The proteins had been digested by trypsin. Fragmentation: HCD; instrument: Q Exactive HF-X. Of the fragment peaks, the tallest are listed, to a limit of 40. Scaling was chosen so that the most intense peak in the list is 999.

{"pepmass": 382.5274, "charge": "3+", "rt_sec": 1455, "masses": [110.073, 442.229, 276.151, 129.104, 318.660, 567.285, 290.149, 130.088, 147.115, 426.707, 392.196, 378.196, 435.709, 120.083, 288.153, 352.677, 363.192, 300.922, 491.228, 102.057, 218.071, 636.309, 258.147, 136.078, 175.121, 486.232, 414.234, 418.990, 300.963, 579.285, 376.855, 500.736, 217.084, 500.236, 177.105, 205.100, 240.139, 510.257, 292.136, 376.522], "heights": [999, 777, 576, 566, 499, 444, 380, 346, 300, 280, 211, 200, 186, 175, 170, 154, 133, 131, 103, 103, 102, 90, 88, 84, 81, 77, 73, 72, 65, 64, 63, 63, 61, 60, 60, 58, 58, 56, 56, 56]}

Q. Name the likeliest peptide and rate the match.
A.
1. RMPGHGFSEK	0.99

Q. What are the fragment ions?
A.
immonium H	110.073
b(4)+	442.229
y(1)-H2O+	129.104
b(6)++	318.660
y(5)+	567.285
b(5)++	290.149
y(1)-NH3+	130.088
y(1)+	147.115
b(8)-H2O++	426.707
b(7)++	392.196
b(8)++	435.709
immonium F	120.083
b(2)+	288.153
y(6)++	352.677
y(3)+	363.192
b(9)-H2O++	491.228
immonium E	102.057
b(6)+	636.309
y(2)-H2O+	258.147
y(9)-H2O++	486.232
a(4)+	414.234
b(5)+	579.285
precursor-NH3+++	376.855
b(9)++ isotope	500.736
int SE	217.084
b(9)++	500.236
int GF-CO	177.105
int GF	205.100
y(4)+	510.257
int GFS	292.136
precursor-H2O+++	376.522